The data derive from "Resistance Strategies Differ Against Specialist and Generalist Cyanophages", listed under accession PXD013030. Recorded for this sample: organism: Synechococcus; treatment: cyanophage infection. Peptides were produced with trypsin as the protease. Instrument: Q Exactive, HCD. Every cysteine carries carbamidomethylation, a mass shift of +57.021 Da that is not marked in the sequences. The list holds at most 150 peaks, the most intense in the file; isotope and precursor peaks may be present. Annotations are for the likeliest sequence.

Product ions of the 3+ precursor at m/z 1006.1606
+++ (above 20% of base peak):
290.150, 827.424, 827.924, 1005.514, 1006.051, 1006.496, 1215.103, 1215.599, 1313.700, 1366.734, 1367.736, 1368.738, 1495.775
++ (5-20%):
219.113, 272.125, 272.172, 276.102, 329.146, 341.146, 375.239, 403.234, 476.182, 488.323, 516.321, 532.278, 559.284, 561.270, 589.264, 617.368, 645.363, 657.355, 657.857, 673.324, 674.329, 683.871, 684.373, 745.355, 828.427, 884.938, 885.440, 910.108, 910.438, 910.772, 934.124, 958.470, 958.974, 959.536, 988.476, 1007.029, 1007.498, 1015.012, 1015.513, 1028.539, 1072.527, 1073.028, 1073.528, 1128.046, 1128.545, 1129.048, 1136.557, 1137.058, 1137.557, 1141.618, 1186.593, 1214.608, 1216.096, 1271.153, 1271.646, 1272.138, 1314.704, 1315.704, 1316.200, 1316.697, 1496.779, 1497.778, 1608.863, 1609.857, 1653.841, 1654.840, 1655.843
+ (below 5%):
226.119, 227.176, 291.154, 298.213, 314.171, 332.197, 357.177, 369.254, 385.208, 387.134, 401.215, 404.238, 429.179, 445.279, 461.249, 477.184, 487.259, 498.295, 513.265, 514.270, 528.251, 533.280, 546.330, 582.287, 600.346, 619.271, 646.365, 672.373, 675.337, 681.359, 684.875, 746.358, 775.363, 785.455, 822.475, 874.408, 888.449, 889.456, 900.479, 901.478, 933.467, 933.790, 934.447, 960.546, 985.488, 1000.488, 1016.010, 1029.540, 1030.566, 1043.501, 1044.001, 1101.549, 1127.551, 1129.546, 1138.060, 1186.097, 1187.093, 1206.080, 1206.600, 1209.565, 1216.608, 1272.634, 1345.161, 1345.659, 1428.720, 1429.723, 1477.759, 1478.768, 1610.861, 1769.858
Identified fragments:
ion	m/z
b_3	329.15
internal DPQ	341.15
internal QDL	357.18
y_4	445.28
b_4	476.18
b_4 iso1	477.18
y_5	546.33
a_5	561.27
b_6-CH4SO	582.29
b_5	589.26
y_11²⁺	657.36
y_11²⁺ iso1	657.86
b_7-CH4SO	681.36
b_7	745.36
b_7 iso1	746.36
y_7	822.48
y_14²⁺	827.42
y_14²⁺ iso1	827.92
y_14²⁺ iso2	828.43
y_15²⁺	884.94
y_15²⁺ iso1	885.44
y_16²⁺	958.47
y_16²⁺ iso1	958.97
y_8	959.54
y_8 iso1	960.55
p-NH3³⁺	1000.49
y_17²⁺	1015.01
y_17²⁺ iso1	1015.51
y_17²⁺ iso2	1016.01
y_9	1030.57
y_18²⁺	1072.53
y_18²⁺ iso1	1073.03
y_18²⁺ iso2	1073.53
y_19-H2O²⁺	1127.55
y_19-NH3²⁺	1128.05
y_19-NH3²⁺ iso1	1128.55
y_19-NH3²⁺ iso2	1129.05
y_19-NH3²⁺ iso3	1129.55
y_19²⁺	1136.56
y_19²⁺ iso1	1137.06
y_19²⁺ iso2	1137.56
y_19²⁺ iso3	1138.06
y_20²⁺	1186.10
y_20²⁺ iso1	1186.59
y_20²⁺ iso2	1187.09
y_21-NH3²⁺	1206.08
y_21²⁺	1214.61
y_21²⁺ iso1	1215.10
y_21²⁺ iso2	1215.60
y_21²⁺ iso3	1216.10
y_22²⁺	1271.15
y_22²⁺ iso1	1271.65
y_22²⁺ iso2	1272.14
y_22²⁺ iso3	1272.63
y_11	1313.70
y_11 iso1	1314.70
y_11 iso2	1315.70
y_11 iso3	1316.70
y_12	1428.72
y_12 iso1	1429.72
y_14	1653.84
y_14 iso1	1654.84
y_14 iso2	1655.84
Top candidate: AEQM(+15.99)LGVQDLFDPQDPWAHYITNALK
Certainty: 99%
Elemental formula: C136H202N34O42S
Calculated monoisotopic mass: 3015.4437 Da
Explained intensity: 41%
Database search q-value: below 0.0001
Observed mass: 3015.460 Da
Probably co-isolated: AFALLEPQLQDLLSAEPR/2 at m/z 1006.05, with b_2 219.11, y_2 272.17, b_3 290.15, y_3 401.22, b_4 403.23, b_5 516.32, y_5 559.28, b_6 645.36, y_6 672.37, y_7 785.46, y_8 900.48, y_9 1028.54, y_10 1141.62, y_12 1366.73, y_13 1495.78, y_14 1608.86